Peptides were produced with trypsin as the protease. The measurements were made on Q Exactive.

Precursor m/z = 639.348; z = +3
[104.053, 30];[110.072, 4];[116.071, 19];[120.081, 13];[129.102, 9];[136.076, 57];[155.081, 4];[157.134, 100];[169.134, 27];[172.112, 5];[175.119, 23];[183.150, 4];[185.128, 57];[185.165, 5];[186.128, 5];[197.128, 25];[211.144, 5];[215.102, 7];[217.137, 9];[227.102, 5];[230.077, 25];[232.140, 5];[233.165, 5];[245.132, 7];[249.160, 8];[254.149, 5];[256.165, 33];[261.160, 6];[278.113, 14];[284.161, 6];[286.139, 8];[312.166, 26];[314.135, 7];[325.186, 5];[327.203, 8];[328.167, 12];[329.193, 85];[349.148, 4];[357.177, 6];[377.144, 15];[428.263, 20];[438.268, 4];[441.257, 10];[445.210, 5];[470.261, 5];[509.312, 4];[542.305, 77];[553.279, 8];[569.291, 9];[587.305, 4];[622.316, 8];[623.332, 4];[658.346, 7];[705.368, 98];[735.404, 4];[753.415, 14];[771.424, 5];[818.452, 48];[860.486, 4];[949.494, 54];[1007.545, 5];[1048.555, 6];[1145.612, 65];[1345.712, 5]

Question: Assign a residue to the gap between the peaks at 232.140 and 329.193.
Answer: Gap of 97.053 observed, consistent with residue mass 97.053 for proline (P).

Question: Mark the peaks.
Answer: imm. M at 104.053 | imm. Y at 136.076 | int. PG at 155.081 | a2 at 157.134 | int. PV-CO at 169.134 | y1 at 175.119 | int. LP-CO at 183.150 | b2 at 185.128 | int. PV at 197.128 | int. LP at 211.144 | int. AE(me) at 215.102 | int. ML-CO at 217.137 | y2 at 232.140 | int. ML at 245.132 | int. VPG at 254.149 | b3 at 256.165 | int. YN at 278.113 | int. AAE(me) at 286.139 | y3-NH3 at 312.166 | b4 at 327.203 | int. PVM at 328.167 | y3 at 329.193 | y4 at 428.263 | b5 at 470.261 | y5 at 542.305 | b7 at 658.346 | y6 at 705.368 | b8-H2O at 753.415 | b8 at 771.424 | y7 at 818.452 | y8 at 949.494 | y9 at 1048.555 | y10 at 1145.612

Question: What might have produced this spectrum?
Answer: AIAAE(me)TSLPVMLYNVPGR, probability 0.90

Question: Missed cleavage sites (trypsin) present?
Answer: Missed cleavages: none.